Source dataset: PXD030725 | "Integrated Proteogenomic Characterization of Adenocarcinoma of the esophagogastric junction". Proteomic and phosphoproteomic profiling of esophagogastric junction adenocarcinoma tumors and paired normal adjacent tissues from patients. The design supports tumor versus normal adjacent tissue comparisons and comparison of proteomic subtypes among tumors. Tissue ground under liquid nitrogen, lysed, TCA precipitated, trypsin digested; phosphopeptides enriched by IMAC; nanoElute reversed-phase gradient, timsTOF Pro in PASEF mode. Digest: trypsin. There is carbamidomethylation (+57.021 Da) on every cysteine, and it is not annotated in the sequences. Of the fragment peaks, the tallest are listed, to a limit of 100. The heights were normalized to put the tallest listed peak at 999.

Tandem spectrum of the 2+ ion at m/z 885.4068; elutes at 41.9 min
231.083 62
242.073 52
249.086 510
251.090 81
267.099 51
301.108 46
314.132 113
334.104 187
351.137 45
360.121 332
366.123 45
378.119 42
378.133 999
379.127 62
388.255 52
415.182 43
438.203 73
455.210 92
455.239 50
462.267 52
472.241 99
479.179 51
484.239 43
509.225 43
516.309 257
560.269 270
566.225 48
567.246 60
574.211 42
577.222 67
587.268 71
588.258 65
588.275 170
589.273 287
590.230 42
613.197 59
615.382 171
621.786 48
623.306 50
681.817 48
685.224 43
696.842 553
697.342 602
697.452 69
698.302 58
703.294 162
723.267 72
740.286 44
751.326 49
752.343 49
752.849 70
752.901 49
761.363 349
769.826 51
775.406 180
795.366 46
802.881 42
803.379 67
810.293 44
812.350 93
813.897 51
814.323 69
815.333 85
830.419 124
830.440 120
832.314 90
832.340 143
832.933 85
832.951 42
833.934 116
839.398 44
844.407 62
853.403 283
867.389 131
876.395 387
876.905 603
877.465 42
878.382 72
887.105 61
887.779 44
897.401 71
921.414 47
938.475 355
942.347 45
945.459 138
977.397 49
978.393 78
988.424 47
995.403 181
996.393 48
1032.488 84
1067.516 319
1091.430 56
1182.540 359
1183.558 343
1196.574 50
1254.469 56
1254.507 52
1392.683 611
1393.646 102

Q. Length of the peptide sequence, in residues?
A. 14 amino acid residues.

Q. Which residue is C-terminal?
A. It is lysine (K).

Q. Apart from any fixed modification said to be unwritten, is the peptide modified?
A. Yes, it bears oxidation on M1.

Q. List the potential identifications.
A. M(+15.99)TEPIDEYCVQQLK - 99%

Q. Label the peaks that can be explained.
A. {"388.255": "y(3)", "516.309": "y(4)", "615.382": "y(5)", "775.406": "y(6)", "938.475": "y(7)", "1067.516": "y(8)", "1182.540": "y(9)", "1392.683": "y(11)", "696.842": "y(11)++", "761.363": "y(12)++", "249.086": "b(2)", "378.133": "b(3)", "588.275": "b(5)", "703.294": "b(6)", "832.340": "b(7)", "995.403": "b(8)", "1254.507": "b(10)", "752.849": "y(12)-NH3++", "802.881": "y(13)-H2O++", "803.379": "y(13)-NH3++", "231.083": "b(2)-H2O", "314.132": "b(3)-CH4SO", "360.121": "b(3)-H2O", "814.323": "b(7)-H2O", "977.397": "b(8)-H2O", "1091.430": "b(9)-CH4SO", "560.269": "a(5)", "853.403": "p-CH4SO++", "876.395": "p-H2O++", "876.905": "p-NH3++", "455.210": "internal EPID", "697.342": "y(11)++ iso1"}

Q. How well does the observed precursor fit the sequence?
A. A theoretical m/z of 885.4079 puts the error at -1.2 ppm.

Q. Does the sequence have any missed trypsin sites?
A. It has none.

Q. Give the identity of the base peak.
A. For m/z 378.133, the assignment is b(3): the first 3 residues (MTE), charge 1+.